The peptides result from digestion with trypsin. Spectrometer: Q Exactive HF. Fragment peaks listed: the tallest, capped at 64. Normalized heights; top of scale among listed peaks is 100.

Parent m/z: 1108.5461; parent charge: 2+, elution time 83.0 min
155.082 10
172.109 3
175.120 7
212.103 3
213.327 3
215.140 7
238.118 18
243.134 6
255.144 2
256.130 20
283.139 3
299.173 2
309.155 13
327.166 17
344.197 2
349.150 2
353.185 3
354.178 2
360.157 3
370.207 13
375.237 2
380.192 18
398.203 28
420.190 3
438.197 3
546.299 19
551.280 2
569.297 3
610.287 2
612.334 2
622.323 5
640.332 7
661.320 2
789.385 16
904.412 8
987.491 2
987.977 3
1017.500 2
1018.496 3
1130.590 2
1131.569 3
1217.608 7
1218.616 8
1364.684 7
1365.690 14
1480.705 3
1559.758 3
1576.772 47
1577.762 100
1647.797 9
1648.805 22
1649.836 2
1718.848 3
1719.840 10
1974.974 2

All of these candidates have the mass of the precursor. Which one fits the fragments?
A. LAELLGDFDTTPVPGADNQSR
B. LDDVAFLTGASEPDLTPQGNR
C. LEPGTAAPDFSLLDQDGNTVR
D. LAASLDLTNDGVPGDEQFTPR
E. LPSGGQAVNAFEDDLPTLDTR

C - LEPGTAAPDFSLLDQDGNTVR. The b and y ion matches total 1 for A, 2 for B, 17 for C, 1 for D and 2 for E.

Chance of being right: 99%
Identified fragments: 175.120: y_1, 215.140: a_2, 238.118: int PGT-H2O, 243.134: b_2, 256.130: int PGT, 327.166: int PGTA, 360.157: int PDF, 375.237: y_3, 398.203: int PGTAA, 546.299: y_5, 551.280: b_6-H2O, 569.297: b_6, 612.334: a_7, 622.323: b_7-H2O, 640.332: b_7, 661.320: y_6, 789.385: y_7, 904.412: y_8, 987.491: y_19++, 1017.500: y_9, 1018.496: y_9 isotope, 1130.590: y_10, 1217.608: y_11, 1218.616: y_11 isotope, 1364.684: y_12, 1559.758: y_14-NH3, 1576.772: y_14, 1647.797: y_15, 1718.848: y_16